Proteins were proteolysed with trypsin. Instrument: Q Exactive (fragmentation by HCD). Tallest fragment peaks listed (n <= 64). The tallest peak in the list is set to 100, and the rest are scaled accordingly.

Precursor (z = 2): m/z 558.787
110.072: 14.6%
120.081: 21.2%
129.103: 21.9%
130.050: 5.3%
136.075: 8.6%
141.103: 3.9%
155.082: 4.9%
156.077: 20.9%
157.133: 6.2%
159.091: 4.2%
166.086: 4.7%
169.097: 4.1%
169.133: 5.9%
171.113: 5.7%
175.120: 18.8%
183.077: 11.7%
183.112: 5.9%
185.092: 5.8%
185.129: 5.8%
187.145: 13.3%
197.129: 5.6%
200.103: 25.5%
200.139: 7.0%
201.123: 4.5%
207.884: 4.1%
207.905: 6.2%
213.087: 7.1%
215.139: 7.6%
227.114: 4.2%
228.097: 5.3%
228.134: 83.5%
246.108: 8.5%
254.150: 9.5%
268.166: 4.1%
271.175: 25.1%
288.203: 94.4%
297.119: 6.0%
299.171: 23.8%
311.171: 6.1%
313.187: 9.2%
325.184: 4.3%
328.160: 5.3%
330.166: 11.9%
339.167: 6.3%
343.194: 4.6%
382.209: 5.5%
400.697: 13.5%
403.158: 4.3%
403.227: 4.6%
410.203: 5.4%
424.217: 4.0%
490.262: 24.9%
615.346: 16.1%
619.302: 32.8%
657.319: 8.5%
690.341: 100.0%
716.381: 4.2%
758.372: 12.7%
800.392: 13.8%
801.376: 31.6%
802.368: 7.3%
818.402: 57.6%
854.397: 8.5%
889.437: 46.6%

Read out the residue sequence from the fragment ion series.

With m/z 558.787 and charge 2+, the precursor has a neutral mass of 1115.559 Da.

We read the y series from the C-terminus, starting from water plus a proton (19.018):
y1 175.120: +156.102 = R
y2 288.203: +113.083 = L/I
y3 403.227: +115.024 = D
y4 490.262: +87.035 = S
y5 619.302: +129.040 = E
y6 690.341: +71.039 = A
y7 818.402: +128.061 = Q
y8 889.437: +71.035 = A
Going from the last y ion to the whole peptide (MH+): 227.13 = a gap that may be A + R, or L/I + N, or Q + V (this step gives no order)

Take a proton (1.007) as the start and read the b series from the N-terminus:
b 228.134: +227.127 = a gap that may be A + R, or L/I + N, or Q + V (this step gives no order)
b 299.171: +71.037 = A

Putting the steps together: [227.127 Da]AQAESDLR. This is not a full sequence. Any L could be I.

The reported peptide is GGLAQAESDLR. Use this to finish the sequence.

The gap of 227.127 is GGL, calculated 227.127.
The peptide's calculated mass is 1115.557 Da.

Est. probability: 99%
Assignments:
* 690.341 = y6
* 288.203 = y2
* 228.134 = b3
* 818.402 = y7
* 889.437 = y8
* 619.302 = y5
* 801.376 = y7-NH3
* 200.103 = int AQ
* 271.175 = y2-NH3
* 490.262 = y4
* 299.171 = b4
* 175.120 = y1
* 800.392 = y7-H2O
* 400.697 = y7-H2O++
* 313.187 = int LAQ
* 200.139 = a3
* 157.133 = int LA-CO
* 185.129 = int LA
* 171.113 = int GL
* 410.203 = b5-NH3
* 403.227 = y3